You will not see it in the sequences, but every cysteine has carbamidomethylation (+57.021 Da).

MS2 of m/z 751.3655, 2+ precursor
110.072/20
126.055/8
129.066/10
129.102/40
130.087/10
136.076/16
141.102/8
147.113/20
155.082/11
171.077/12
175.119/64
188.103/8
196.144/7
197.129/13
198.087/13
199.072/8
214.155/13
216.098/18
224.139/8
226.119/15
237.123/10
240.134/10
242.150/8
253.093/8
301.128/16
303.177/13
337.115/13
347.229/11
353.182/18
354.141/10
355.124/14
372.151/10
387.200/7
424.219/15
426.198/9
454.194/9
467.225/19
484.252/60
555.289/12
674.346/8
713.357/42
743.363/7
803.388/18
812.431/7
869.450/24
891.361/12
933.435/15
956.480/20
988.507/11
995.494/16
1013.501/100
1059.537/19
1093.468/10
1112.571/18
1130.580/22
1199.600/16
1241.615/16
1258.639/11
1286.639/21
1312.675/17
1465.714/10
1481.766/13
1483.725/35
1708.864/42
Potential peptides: {"QSSSVGSGVGTAPPDR": "secure"}
PTMs: none | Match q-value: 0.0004 | Source protein: Erythroid differentiation-related factor 1 (LOC118270319, A0A9R0D6K7) | Protein positions: 572-587 | Taxon: Spodoptera frugiperda | Neutral mass: 1500.716 Da
Identified fragments:
* 175.119 = y1
* 188.103 = a2
* 198.087 = b2-H2O
* 199.072 = b2-NH3
* 216.098 = b2
* 372.151 = b4-H2O
* 387.200 = y3
* 467.225 = y4-NH3
* 484.252 = y4
* 555.289 = y5
* 713.357 = y7
* 812.431 = y8
* 869.450 = y9
* 956.480 = y10
* 995.494 = y11-H2O
* 1013.501 = y11
* 1112.571 = y12
* 1199.600 = y13
* 1286.639 = y14

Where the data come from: The study's record names Spodoptera frugiperda and Trichoplusia ni. Sample details: strain: Sf21; material: cells; extract: tryptic peptides, high pH reversed-phase prefractionated; method: MaxQuant Andromeda peak list, HCD FTMS. Peptides were generated by digestion with trypsin. Fragment peaks have been charge-reduced to 1+ wherever their charge could be determined.